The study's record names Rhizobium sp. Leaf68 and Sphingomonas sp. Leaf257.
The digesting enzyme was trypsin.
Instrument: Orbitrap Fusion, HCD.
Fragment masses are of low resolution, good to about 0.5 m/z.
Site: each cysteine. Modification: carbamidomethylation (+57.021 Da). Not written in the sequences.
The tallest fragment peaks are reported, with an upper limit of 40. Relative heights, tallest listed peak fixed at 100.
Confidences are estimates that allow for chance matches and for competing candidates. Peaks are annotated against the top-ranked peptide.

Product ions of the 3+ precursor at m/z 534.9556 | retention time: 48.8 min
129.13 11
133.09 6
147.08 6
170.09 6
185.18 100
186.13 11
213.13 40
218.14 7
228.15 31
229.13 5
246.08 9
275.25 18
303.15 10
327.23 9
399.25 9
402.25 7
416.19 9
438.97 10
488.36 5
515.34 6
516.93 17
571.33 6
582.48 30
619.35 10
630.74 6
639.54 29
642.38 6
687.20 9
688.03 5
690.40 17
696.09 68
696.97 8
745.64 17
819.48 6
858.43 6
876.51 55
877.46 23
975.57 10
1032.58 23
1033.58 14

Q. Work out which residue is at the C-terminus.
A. That is lysine (K).

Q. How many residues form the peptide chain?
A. It contains 15 residues.

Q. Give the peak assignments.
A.
147.08 → y1 +K
275.25 → y2 +K
619.35 → y5 +TQD
690.40 → y6 +A
819.48 → y7 +E
876.51 → y8 +G
438.97 → y8^2
975.57 → y9 +V
488.36 → y9^2
1032.58 → y10 +G
516.93 → y10^2
582.48 → y11^2 +M
639.54 → y12^2 +N
696.09 → y13^2 +L
745.64 → y14^2 +V
213.13 → b2 +IV
571.33 → b5 +LNM
129.13 → y1-H2O
858.43 → y8-H2O
185.18 → a2
877.46 → y8 isotope
1033.58 → y10 isotope

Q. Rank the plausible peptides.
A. {"IVLNMGVGEATQDKK": "99%"}

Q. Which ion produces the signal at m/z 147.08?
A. The peak at m/z 147.08 is the ion y1, which here means the last residue (K), charge 1+.

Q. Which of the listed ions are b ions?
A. b2 and b5.

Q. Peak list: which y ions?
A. y1, y2, y5, y6, y7, y8, y9, y10, y11, y12, y13 and y14.

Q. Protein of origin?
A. Large ribosomal subunit protein uL5 (rplE, A0A147HZW6, Sphingomonas sanguinis), residues 38 to 52; it is shared, with other genes numbering 1.